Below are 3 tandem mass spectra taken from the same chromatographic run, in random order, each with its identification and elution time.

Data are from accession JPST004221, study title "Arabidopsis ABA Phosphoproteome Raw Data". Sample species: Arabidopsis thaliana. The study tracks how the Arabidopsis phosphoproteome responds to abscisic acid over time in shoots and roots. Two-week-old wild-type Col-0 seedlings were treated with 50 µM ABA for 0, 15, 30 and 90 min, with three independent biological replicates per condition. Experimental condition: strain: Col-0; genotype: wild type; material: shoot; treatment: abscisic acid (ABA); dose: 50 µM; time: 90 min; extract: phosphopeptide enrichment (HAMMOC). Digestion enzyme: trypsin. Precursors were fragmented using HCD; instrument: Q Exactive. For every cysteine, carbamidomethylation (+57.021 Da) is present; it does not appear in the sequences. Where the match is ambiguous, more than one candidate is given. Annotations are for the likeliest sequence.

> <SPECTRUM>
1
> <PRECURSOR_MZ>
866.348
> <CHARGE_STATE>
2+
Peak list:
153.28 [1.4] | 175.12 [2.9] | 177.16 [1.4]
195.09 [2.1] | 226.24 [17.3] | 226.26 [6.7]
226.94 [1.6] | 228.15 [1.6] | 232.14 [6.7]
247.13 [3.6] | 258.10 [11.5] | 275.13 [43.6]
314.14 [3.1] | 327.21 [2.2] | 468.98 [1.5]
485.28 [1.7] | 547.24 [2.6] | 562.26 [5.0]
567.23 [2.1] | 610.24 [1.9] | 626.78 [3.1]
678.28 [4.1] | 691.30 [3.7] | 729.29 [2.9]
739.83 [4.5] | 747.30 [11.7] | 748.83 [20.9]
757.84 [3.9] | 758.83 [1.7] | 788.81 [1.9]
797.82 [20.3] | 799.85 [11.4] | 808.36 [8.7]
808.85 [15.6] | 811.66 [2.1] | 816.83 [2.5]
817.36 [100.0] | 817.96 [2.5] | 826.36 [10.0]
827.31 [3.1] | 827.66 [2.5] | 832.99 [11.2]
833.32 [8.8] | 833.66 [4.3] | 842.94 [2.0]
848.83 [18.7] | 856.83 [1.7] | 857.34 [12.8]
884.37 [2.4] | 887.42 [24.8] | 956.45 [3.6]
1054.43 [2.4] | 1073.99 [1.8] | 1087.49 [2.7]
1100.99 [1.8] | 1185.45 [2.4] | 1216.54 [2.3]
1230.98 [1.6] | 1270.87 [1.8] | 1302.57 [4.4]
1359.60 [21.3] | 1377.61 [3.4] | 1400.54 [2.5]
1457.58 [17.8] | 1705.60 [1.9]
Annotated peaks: 175.12 (y_1); 232.14 (y_2); 562.26 (y_5); 691.30 (y_6); 887.42 (y_8); 1054.43 (y_9); 1400.54 (y_12); 1457.58 (y_13); 729.29 (y_13++); 797.82 (y_14++); 275.13 (b_2); 547.24 (b_5); 678.28 (b_6); 956.45 (y_9-H3PO4); 1087.49 (y_10-H3PO4); 1302.57 (y_12-H3PO4); 1359.60 (y_13-H3PO4); 748.83 (y_14-H3PO4++); 788.81 (y_14-H2O++); 314.14 (b_3-H2O); 747.30 (b_7-H3PO4); 247.13 (a_2); 817.36 (p-H3PO4++); 857.34 (p-H2O++); 195.09 (internal-HG)
Top hit: HHGSQMS(ph)PVENSEGR 0.99
Recorded at 20.4 min

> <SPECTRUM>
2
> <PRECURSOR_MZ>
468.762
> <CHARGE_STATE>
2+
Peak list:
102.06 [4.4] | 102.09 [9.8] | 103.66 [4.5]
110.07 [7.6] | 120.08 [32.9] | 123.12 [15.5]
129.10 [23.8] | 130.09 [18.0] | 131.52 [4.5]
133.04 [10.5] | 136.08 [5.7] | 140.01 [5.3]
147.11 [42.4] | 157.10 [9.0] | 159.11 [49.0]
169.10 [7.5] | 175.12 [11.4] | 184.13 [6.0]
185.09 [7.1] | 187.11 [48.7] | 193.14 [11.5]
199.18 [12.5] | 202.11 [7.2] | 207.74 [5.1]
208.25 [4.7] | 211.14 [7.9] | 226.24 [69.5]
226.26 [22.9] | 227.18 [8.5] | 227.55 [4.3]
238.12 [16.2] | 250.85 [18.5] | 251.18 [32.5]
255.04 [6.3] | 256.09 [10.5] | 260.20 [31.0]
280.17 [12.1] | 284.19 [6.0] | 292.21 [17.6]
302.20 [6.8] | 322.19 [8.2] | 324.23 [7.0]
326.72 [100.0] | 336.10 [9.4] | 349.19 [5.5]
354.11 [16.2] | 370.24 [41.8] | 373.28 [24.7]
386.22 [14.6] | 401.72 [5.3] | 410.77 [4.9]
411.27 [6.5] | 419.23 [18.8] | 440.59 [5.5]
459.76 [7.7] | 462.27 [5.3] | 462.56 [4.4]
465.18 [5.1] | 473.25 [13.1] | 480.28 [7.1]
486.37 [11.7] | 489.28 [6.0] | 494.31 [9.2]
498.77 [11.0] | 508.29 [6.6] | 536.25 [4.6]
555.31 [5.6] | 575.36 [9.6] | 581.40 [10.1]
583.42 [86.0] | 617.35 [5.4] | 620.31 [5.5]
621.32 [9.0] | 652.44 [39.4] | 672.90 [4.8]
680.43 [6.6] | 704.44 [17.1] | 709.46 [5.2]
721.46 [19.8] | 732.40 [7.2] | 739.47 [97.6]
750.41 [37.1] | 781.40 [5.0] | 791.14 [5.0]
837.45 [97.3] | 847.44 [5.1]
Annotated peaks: 147.11 (y_1); 260.20 (y_2); 373.28 (y_3); 486.37 (y_4); 583.42 (y_5); 292.21 (y_5++); 750.41 (y_6); 837.45 (y_7); 419.23 (y_7++); 187.11 (b_2); 354.11 (b_3); 129.10 (y_1-H2O); 130.09 (y_1-NH3); 652.44 (y_6-H3PO4); 732.40 (y_6-H2O); 326.72 (y_6-H3PO4++); 739.47 (y_7-H3PO4); 370.24 (y_7-H3PO4++); 169.10 (b_2-H2O); 336.10 (b_3-H2O); 159.11 (a_2); 459.76 (p-H2O++); 199.18 (internal-LL-CO); 211.14 (internal-PL); 227.18 (internal-LL); 255.04 (internal-SS(ph)); 324.23 (internal-PLL); 465.18 (internal-SS(ph)PL)
Top hit: VSS(ph)PLLLK 0.99
Recorded at 60.8 min

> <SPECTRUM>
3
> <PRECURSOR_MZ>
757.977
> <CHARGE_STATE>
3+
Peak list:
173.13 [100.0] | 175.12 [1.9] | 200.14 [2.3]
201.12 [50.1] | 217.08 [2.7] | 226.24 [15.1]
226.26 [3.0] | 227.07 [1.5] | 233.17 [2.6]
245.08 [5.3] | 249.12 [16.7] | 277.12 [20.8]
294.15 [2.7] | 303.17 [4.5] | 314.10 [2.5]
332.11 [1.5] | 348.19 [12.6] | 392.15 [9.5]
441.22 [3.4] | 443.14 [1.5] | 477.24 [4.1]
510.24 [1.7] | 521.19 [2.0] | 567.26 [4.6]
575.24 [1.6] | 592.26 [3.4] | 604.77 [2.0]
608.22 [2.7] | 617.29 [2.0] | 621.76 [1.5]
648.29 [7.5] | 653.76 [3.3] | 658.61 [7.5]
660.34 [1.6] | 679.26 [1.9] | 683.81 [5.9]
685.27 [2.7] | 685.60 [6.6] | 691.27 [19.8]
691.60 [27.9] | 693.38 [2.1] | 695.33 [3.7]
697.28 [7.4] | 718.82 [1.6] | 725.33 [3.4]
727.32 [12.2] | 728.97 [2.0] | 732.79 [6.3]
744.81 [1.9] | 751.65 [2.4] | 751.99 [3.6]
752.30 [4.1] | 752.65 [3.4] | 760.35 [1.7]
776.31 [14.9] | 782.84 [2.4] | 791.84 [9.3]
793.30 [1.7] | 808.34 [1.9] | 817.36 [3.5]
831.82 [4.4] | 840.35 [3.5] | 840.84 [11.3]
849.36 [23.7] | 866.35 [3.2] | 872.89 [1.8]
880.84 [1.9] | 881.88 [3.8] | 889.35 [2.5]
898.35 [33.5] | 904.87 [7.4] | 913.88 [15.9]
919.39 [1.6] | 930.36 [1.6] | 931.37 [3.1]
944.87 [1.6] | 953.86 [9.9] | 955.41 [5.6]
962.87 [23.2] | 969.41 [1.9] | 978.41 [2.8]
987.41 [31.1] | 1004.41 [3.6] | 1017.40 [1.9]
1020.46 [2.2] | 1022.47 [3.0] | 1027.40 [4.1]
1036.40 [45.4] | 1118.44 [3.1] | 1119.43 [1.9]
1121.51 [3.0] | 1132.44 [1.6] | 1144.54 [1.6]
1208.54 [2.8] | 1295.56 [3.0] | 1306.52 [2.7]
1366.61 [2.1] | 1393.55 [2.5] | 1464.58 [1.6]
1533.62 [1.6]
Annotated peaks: 294.15 (y_2); 441.22 (y_3); 608.22 (y_4); 793.30 (y_6); 930.36 (y_7); 1118.44 (y_9); 1306.52 (y_11); 653.76 (y_11++); 1393.55 (y_12); 697.28 (y_12++); 1464.58 (y_13); 732.79 (y_13++); 776.31 (y_14++); 840.84 (y_15++); 898.35 (y_16++); 962.87 (y_17++); 1036.40 (y_18++); 691.27 (y_18+++); 728.97 (y_19+++); 201.12 (b_2); 348.19 (b_3); 477.24 (b_4); 592.26 (b_5); 808.34 (b_7); 277.12 (y_2-NH3); 510.24 (y_4-H3PO4); 567.26 (y_5-H3PO4); 695.33 (y_6-H3PO4); 866.35 (y_7-CH4SO); 1020.46 (y_9-H3PO4); 1121.51 (y_10-H3PO4); 1208.54 (y_11-H3PO4); 604.77 (y_11-H3PO4++); 621.76 (y_11-CH4SO++); 1295.56 (y_12-H3PO4); 648.29 (y_12-H3PO4++); 1366.61 (y_13-H3PO4); 683.81 (y_13-H3PO4++); 1533.62 (y_14-H2O); 727.32 (y_14-H3PO4++); 791.84 (y_15-H3PO4++); 831.82 (y_15-H2O++); 849.36 (y_16-H3PO4++); 889.35 (y_16-H2O++); 913.88 (y_17-H3PO4++); 953.86 (y_17-H2O++); 987.41 (y_18-H3PO4++); 1004.41 (y_18-CH4SO++); 1027.40 (y_18-H2O++); 173.13 (a_2); 752.30 (p-NH3+++); 217.08 (internal-ES); 227.07 (internal-ED-H2O); 245.08 (internal-ED); 314.10 (internal-DES-H2O); 332.11 (internal-DES); 392.15 (internal-FED); 521.19 (internal-FEDE); 691.60 (y_18+++ iso1)
Top hit: SLFEDESASSTTSHQGS(ph)FM(ox)K 0.99
Recorded at 55.4 min